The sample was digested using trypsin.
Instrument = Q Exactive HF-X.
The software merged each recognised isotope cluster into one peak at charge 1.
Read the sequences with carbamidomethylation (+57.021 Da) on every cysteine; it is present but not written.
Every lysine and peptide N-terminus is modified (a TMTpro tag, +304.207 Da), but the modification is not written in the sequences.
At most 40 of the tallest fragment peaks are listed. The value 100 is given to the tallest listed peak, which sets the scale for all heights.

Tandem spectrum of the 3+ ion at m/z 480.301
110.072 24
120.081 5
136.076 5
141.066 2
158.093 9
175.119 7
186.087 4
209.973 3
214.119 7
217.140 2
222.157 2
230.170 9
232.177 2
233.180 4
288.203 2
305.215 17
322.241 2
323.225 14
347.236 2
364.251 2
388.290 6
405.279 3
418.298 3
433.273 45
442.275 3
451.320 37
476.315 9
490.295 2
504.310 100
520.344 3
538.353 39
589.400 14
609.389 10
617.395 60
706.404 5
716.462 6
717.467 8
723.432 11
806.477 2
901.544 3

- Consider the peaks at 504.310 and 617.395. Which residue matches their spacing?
  A difference of 113.085 is observed; it matches leucine or isoleucine (L/I), residue mass 113.084.

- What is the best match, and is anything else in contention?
  QAIVNASK 0.99

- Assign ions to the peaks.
  * 504.310 = b2
* 617.395 = b3
* 433.273 = b1
* 538.353 = y2
* 451.320 = y1
* 305.215 = whole tag
* 589.400 = a3
* 723.432 = y4
* 609.389 = y3
* 158.093 = internal NA-28
* 476.315 = a2
* 214.119 = internal VN
* 716.462 = b4
* 706.404 = y4-17
* 186.087 = internal NA
* 405.279 = a1
* 901.544 = b6
* 520.344 = y2-18